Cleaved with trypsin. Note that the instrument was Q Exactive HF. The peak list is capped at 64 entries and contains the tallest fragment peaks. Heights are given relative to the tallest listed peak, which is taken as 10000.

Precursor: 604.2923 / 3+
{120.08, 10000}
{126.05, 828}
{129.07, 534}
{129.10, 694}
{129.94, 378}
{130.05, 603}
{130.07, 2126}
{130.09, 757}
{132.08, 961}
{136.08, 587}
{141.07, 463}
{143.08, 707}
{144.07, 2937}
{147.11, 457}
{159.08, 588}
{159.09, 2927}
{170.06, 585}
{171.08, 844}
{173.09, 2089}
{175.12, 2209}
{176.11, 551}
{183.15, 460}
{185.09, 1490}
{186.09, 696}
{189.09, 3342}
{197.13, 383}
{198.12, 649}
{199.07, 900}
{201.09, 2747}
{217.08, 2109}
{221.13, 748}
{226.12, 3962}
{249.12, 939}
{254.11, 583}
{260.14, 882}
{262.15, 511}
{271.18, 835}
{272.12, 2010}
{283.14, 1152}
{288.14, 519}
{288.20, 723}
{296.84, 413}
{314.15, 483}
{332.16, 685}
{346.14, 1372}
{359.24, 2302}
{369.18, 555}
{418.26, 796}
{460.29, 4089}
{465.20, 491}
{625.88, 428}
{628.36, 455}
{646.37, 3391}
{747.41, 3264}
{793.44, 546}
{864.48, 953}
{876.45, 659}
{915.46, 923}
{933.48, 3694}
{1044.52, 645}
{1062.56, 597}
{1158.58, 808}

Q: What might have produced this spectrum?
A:
1) DTFTTSPQGETWTAIR (confidence 99%)

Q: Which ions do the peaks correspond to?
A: 120.08 immonium F, 159.09 immonium W, 173.09 internal TA, 175.12 y1, 185.09 internal SP, 189.09 a2, 198.12 internal PQ-28, 199.07 b2-18, 217.08 b2, 221.13 internal TF-28, 226.12 internal PQ, 249.12 internal TF, 260.14 internal TW-28, 271.18 y2-17, 283.14 internal PQG, 288.14 internal TW, 288.20 y2, 346.14 b3-18, 359.24 y3, 460.29 y4, 465.20 b4, 628.36 y5-18, 646.37 y5, 747.41 y6, 876.45 y7, 915.46 y8-18, 933.48 y8, 1044.52 y9-17, 1158.58 y10